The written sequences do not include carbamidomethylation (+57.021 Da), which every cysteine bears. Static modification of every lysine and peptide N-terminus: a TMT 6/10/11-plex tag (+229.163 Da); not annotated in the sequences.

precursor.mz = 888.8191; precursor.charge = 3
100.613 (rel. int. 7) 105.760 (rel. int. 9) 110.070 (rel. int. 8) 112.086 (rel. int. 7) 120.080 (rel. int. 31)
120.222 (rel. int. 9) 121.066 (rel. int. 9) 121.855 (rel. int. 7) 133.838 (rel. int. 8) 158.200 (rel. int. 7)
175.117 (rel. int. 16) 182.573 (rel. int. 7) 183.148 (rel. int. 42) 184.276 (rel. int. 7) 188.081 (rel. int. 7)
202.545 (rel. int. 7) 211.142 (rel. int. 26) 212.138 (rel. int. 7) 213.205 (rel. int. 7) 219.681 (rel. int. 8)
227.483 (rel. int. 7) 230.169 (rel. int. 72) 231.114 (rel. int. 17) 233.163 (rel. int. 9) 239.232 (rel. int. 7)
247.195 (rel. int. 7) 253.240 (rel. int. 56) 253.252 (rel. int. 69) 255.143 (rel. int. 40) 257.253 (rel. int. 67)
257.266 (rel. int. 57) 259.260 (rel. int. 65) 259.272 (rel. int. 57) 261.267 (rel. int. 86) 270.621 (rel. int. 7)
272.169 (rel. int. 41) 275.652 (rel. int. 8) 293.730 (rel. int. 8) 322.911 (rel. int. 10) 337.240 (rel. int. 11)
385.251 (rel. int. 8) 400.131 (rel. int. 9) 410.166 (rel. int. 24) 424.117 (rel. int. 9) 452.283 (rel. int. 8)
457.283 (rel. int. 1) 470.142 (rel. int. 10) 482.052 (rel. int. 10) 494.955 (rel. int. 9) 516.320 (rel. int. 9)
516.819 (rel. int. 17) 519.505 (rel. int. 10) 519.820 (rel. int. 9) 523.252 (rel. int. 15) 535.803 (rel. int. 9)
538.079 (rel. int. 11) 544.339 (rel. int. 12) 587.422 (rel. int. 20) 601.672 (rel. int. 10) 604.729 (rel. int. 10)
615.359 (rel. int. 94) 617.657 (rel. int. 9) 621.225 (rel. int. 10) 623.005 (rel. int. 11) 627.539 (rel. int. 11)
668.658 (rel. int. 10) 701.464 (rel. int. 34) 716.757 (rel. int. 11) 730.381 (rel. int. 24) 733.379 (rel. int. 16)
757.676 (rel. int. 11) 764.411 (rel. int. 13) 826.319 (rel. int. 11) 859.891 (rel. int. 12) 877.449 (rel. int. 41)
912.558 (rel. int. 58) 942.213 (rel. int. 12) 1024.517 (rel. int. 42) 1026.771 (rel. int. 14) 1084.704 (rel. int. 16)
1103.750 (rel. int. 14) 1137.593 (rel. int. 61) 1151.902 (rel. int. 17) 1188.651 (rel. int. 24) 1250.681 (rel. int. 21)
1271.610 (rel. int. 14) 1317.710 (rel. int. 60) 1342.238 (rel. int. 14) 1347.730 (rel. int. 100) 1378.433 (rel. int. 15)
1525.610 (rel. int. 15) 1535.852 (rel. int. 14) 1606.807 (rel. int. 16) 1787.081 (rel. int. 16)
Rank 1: KNPNFEEPILFFDVMLPR
Confidence: confident
PTMs: only the fixed ones; Calculated mass: 2663.4551 Da; Intensity explained: 41%; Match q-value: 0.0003; Measured neutral mass: 2663.435 Da
Peak identities:
| m/z | ion |
|---|---|
| 112.086 | imm R-NH3 |
| 120.080 | imm F |
| 175.117 | y1 |
| 230.169 | whole tag |
| 255.143 | y2-NH3 |
| 272.169 | y2 |
| 385.251 | y3 |
| 410.166 | int(FFD) |
| 523.252 | int(LFFD) |
| 587.422 | b1 |
| 615.359 | y5 |
| 701.464 | b2 |
| 730.381 | y6 |
| 733.379 | int(PILFFD) |
| 877.449 | y7 |
| 912.558 | b4 |
| 1024.517 | y8 |
| 1137.593 | y9 |
| 1250.681 | y10 |
| 1317.710 | b7 |
| 1347.730 | y11 |

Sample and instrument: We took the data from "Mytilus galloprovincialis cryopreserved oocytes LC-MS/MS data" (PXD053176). The sample was obtained from Mytilus galloprovincialis. Conditions of this sample: material: oocytes; multiplexed conditions: seawater control, DMSO 1.5 M, ethylene glycol 1.5 M, each cryoprotectant with flash freezing or monitored slow freezing; fraction: 7. Protease: trypsin. Spectra were acquired on LTQ Orbitrap Elite.